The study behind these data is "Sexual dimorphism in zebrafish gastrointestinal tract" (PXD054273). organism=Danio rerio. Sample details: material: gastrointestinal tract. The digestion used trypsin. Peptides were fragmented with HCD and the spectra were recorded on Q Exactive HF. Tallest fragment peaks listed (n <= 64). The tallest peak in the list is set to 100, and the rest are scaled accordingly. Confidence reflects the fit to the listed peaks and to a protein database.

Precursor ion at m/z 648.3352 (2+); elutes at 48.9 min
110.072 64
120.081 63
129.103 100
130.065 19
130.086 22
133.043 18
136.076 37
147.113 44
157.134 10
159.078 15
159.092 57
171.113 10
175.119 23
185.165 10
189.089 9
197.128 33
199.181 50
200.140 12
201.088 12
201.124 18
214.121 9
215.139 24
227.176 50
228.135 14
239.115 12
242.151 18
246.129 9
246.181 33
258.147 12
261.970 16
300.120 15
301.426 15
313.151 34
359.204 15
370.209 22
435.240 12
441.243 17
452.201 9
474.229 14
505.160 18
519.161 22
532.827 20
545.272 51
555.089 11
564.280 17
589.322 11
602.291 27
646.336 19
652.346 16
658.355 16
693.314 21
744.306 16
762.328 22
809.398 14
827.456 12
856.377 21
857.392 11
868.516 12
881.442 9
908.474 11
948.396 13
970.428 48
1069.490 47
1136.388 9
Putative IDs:
* LLVNYEEPYR (firm)
Mods: none
Theoretical neutral mass: 1294.6558 Da
Precursor error: +0.1 ppm
Share of listed intensity explained: 22%
Cleavages seen: 7 of 9
Neutral mass: 1294.656 Da
Fragment matches: a2 at 199.181, b2 at 227.176, y7 at 970.428, y8 at 1069.490, imm Y at 136.076, y1 at 175.119, y5 at 693.314, y6 at 856.377, y4 at 564.280, y3 at 435.240